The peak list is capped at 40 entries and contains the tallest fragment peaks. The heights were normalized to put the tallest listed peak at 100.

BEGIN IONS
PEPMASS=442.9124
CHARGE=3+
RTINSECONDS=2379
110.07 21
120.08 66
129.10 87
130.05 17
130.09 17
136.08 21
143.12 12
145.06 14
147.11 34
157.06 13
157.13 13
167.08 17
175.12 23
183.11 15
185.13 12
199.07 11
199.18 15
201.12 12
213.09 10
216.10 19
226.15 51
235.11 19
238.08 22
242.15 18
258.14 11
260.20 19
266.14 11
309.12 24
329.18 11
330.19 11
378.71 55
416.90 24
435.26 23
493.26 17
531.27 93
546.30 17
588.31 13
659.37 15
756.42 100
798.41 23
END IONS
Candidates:
1. (ac)-SSGALLPKPQMR (prob. 0.99)
Modifications: acetylation on the N-terminus | Monoisotopic mass: 1325.7126 Da | Precursor error: +2.1 ppm | Explained intensity: 40% | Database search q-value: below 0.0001 | Protein match: Cytochrome c oxidase subunit 6C (Cox6c, Q9CPQ1) | Taxon: Mus musculus | Measured neutral mass: 1325.715 Da | Order taken from the database: S2-L5, P9-M11
Ion assignments: 130.05 [b_1] | 175.12 [y_1] | 199.07 [b_2-H2O] | 216.10 [SGA internal] | 242.15 [GAL internal] | 266.14 [y_4 2+] | 329.18 [SGAL internal] | 330.19 [y_5 2+] | 378.71 [y_6 2+] | 435.26 [y_7 2+] | 531.27 [y_4] | 659.37 [y_5] | 756.42 [y_6]

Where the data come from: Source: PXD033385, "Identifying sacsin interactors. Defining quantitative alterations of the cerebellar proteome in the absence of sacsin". Species listed for the study: Homo sapiens and Mus musculus. Experimental condition: strain: C57BL/6; material: cerebellum; genotype: Sacs knockout; extract: whole tissue lysate (8 M urea); method: Orbitrap Exploris 480. Digestion was done with trypsin. Fragmentation method: HCD.